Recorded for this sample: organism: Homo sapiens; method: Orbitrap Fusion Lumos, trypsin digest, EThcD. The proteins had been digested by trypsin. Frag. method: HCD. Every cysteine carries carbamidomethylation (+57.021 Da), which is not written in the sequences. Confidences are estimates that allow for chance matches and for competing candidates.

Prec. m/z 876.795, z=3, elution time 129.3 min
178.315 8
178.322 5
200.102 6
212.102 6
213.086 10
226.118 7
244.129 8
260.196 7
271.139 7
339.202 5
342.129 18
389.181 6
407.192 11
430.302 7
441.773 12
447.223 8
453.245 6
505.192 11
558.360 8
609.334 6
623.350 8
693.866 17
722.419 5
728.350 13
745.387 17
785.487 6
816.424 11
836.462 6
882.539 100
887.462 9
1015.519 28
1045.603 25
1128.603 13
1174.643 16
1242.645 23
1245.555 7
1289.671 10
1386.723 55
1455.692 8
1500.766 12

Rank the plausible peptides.
DKYPAGIAAQINPDEYPNIQAVLK (99%)

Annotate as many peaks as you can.
internal AQ = 200.102 | internal NP = 212.102 | internal PD = 213.086 | b2-H2O = 226.118 | b2 = 244.129 | y2 = 260.196 | internal AAQ = 271.139 | internal PAGI = 339.202 | internal PDE = 342.129 | b3-H2O = 389.181 | b3 = 407.192 | y4 = 430.302 | y8(2+) = 441.773 | internal QINP = 453.245 | internal PDEY = 505.192 | y5 = 558.360 | internal PNIQAV = 623.350 | y12(2+) = 693.866 | b7 = 745.387 | y7 = 785.487 | b8 = 816.424 | y8 = 882.539 | b9 = 887.462 | b10 = 1015.519 | y9 = 1045.603 | b11 = 1128.603 | y10 = 1174.643 | b12 = 1242.645 | y11 = 1289.671 | y12 = 1386.723 | y13 = 1500.766

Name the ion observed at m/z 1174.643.
The ion at m/z 1174.643 is y10, corresponding to the last 10 residues (EYPNIQAVLK), charge 1+.

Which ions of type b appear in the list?
b2, b3, b7, b8, b9, b10, b11 and b12.

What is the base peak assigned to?
You are looking at y8 at m/z 882.539, which corresponds to the last 8 residues (PNIQAVLK), charge 1+.

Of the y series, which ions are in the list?
y2, y4, y5, y7, y8, y9, y10, y11, y12 and y13.